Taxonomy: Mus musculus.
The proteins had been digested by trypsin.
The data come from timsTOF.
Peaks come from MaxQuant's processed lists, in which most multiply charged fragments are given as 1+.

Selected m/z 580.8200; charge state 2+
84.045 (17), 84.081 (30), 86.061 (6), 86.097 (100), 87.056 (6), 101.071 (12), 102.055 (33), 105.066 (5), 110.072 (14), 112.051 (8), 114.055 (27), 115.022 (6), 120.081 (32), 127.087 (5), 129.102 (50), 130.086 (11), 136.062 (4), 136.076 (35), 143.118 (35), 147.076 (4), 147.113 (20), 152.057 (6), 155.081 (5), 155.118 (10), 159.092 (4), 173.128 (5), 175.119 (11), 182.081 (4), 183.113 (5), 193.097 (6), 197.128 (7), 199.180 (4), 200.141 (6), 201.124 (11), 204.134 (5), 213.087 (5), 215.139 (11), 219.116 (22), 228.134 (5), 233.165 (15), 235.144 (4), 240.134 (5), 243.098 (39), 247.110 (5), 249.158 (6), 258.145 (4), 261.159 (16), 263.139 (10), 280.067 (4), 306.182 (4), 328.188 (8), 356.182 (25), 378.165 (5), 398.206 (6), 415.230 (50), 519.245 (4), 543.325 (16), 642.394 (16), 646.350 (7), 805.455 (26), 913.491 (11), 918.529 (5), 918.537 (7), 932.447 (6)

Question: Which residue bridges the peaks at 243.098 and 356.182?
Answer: The difference is 113.084, which corresponds to leucine or isoleucine (L/I), residue mass 113.084.

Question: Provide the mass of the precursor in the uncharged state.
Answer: Computed: 1159.625 Da. Method: (m/z − 1.00728) × 2.

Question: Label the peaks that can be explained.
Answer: 147.113 [y1+ +K]; 261.159 [y2+ +N]; 415.230 [y4+ +PG]; 543.325 [y5+ +K]; 642.394 [y6+ +V]; 805.455 [y7+ +Y]; 918.537 [y8+ +L]; 114.055 [b1+ +[+42.0106]-A]; 243.098 [b2+ +E]; 356.182 [b3+ +L]; 519.245 [b4+ +Y]; 129.102 [y1-H2O+]; 130.086 [y1-NH3+]; 398.206 [y4-NH3+]; 86.061 [a1+]; 328.188 [a3+]; 127.087 [PG-CO internal]; 155.081 [PG internal]; 235.144 [YV-CO internal]; 263.139 [YV internal]; 84.045 [Imm-E-H2O]; 84.081 [Imm-K-NH3]; 86.097 [Imm-L/I]; 87.056 [Imm-N]; 102.055 [Imm-E]; 136.076 [Imm-Y]

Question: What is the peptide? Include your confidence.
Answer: [+42.0106]-AELYVKPGNK
Estimated confidence: confident, 99%